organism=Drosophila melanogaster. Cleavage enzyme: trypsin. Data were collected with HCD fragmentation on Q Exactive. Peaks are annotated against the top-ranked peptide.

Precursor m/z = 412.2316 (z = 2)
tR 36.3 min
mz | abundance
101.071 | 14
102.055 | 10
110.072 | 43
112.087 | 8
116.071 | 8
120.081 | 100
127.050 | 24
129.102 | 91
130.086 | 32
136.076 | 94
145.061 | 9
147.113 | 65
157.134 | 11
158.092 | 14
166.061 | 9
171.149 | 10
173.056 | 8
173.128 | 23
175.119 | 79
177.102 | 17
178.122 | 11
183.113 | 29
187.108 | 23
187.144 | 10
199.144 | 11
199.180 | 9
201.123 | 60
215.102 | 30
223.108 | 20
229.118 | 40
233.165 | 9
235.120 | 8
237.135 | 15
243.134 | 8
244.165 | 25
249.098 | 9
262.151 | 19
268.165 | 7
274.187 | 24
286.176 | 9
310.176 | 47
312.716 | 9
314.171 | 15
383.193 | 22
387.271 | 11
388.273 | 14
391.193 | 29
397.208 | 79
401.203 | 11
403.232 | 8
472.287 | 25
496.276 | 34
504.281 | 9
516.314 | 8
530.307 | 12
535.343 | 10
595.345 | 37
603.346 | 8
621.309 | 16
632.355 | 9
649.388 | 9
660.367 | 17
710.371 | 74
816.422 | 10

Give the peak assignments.
147.113,y1
310.176,y2
397.208,y3
496.276,y4
595.345,y5
710.371,y6
229.118,b2
129.102,y1-H2O
130.086,y1-NH3
201.123,a2
268.165,internal-VVS-H2O
286.176,internal-VVS
314.171,internal-DVV
401.203,internal-DVVS
136.076,imm Y

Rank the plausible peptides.
IDVVSYK - 99%

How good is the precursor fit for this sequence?
Computed m/z 412.2316, giving -0.1 ppm error.